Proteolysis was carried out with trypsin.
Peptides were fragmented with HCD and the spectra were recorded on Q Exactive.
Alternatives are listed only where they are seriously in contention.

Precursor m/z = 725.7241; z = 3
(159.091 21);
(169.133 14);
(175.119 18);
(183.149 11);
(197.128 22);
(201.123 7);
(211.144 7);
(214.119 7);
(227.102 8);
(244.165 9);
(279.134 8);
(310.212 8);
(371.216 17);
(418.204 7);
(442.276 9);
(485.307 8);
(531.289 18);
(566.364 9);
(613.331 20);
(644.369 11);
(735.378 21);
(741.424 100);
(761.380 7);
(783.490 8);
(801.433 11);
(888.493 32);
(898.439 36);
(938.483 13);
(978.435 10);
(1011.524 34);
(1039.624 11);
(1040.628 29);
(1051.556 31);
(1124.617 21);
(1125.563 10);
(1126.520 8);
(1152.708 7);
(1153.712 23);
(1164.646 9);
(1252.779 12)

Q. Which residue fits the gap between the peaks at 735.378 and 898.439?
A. The interval measures 163.061 and matches tyrosine (Y), residue mass 163.063.

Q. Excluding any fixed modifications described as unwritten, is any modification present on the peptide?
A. No.

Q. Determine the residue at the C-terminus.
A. Arginine, i.e. R.

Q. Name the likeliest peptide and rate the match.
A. IHVNGVDYLLYFPILQDR
Est. probability: 99%

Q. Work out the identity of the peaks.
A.
* 175.119 = y1
* 183.149 = internal-PI-CO
* 211.144 = internal-PI
* 214.119 = internal-VN
* 371.216 = y6++
* 418.204 = y3
* 531.289 = y4
* 644.369 = y5
* 735.378 = b7
* 741.424 = y6
* 888.493 = y7
* 898.439 = b8
* 1011.524 = b9
* 1051.556 = y8
* 1124.617 = b10
* 1164.646 = y9

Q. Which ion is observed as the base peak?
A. The ion at m/z 741.424 is y6, corresponding to the last 6 residues (PILQDR), charge 1+.

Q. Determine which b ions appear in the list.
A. b7, b8, b9 and b10.

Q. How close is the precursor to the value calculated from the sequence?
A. The error is -0.9 ppm, given a calculated m/z of 725.7248.

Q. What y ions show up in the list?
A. y1, y3, y4, y5, y6, y7, y8 and y9.